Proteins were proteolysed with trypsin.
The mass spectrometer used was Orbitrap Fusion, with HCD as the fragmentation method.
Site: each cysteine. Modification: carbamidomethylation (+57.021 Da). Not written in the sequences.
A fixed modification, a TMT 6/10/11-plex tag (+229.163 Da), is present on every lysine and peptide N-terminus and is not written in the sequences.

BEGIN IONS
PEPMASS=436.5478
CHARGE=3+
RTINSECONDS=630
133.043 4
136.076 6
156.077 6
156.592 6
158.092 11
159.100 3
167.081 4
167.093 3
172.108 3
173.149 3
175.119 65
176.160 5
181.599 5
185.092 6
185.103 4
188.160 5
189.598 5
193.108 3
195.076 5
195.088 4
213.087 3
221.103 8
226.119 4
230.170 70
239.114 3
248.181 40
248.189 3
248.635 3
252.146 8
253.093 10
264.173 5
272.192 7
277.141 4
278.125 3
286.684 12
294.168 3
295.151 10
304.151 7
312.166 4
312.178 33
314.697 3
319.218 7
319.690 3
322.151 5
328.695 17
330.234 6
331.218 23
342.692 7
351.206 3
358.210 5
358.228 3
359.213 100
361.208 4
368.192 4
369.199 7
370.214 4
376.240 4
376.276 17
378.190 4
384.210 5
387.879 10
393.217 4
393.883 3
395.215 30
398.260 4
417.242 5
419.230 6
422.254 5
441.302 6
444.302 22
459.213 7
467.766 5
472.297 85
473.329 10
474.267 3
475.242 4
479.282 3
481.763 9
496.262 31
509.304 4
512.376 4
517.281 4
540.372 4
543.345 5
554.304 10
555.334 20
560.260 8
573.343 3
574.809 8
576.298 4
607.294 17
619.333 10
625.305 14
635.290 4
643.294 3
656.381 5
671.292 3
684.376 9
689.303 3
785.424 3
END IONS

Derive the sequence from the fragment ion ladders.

The precursor, m/z 436.5478 with charge state 3+, has neutral mass 1306.622 Da.

y ions, from the C-terminus, starting at water plus a proton (19.018):
y1 175.119: +156.101 = R
y2 312.178: +137.059 = H
y3 459.213: +147.035 = M(+15.99)
y4 560.260: +101.047 = T
y5 689.303: +129.043 = E
Delta (MH+ - last y): 618.33 = an unread stretch

Beginning at a proton (1.007), read the b ions from the N-terminus:
b1 359.213: +358.206 = E with the terminal +229.16
b2 472.297: +113.084 = L/I
b3 619.333: +147.036 = M(+15.99)

The peptide ELM(ox)ETM(ox)HR is the match, with a theoretical mass of 1306.621 Da. The steps do not tell L from I, so the letters chosen there are not shown by the ladders.

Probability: 0.99
Fragment annotation:
  156.592 y2^2+
  158.092 y1-NH3
  175.119 y1
  230.170 tag ion
  294.168 y2-H2O
  295.151 y2-NH3
  312.178 y2
  331.218 a1
  359.213 b1
  395.215 y3-CH4SO
  444.302 a2
  459.213 y3
  472.297 b2
  496.262 y4-CH4SO
  555.334 b3-CH4SO
  560.260 y4
  619.333 b3
  625.305 y5-CH4SO
  671.292 y5-H2O
  684.376 b4-CH4SO
  689.303 y5
  785.424 b5-CH4SO